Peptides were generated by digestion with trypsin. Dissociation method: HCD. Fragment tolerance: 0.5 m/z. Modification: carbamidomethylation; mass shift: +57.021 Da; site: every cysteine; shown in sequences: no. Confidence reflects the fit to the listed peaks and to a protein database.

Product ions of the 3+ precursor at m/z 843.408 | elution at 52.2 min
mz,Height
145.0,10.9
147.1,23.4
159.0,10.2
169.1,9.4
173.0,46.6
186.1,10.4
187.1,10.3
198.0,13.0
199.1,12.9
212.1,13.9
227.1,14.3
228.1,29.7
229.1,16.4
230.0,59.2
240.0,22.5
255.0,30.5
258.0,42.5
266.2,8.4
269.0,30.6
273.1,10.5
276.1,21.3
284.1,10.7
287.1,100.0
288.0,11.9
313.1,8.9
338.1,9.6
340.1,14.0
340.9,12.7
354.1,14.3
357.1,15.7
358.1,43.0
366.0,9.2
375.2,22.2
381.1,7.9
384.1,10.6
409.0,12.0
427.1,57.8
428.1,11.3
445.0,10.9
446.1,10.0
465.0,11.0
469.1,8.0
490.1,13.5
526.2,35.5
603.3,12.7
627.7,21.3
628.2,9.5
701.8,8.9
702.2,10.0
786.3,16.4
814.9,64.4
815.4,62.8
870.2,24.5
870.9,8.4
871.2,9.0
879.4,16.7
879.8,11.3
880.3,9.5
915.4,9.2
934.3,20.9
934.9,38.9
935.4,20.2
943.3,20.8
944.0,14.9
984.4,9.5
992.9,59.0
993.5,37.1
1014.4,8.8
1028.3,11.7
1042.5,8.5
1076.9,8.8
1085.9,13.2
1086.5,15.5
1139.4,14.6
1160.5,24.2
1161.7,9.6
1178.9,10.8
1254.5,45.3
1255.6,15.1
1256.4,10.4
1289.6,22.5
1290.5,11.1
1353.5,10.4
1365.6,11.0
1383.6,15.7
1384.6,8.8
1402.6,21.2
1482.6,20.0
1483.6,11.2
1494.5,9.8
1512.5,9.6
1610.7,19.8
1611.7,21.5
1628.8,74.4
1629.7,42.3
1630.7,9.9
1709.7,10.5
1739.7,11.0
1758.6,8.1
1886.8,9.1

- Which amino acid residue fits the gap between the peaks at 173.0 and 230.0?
  The peaks are 57.0 apart, matching glycine (G) with residue mass 57.0.

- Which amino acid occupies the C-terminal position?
  Lysine [K].

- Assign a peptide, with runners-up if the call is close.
  1. [Carbamyl]-EGGASVVQEPELEGSRQELDVEK (confidence 90%)

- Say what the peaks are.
  b3 = 287.1, y14 = 1628.8, y14(2+) = 814.9, b2 = 230.0, y17(2+) = 992.9, b5-18 = 427.1, b1 = 173.0, b4 = 358.1, y14 iso1 = 1629.7, b6-18 = 526.2, b3-18 = 269.0, y10 = 1160.5, y1 = 147.1, y11 = 1289.6, y3 = 375.2, y2 = 276.1, y12 = 1402.6, y15(2+) = 879.4, y22(3+) = 786.3, y16(2+) = 944.0, b4-18 = 340.1, b2-18 = 212.1, y4 = 490.1, y19(2+) = 1085.9, y5 = 603.3, b5-18 iso1 = 428.1, y11 iso1 = 1290.5, a1 = 145.0, b5 = 445.0, y12(2+) = 701.8, y18(2+) = 1042.5

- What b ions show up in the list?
  b1, b2, b3, b4 and b5.

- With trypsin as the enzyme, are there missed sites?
  1: after R16.

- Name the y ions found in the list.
  y1, y2, y3, y4, y5, y10, y11, y12, y14, y15, y16, y17, y18, y19 and y22.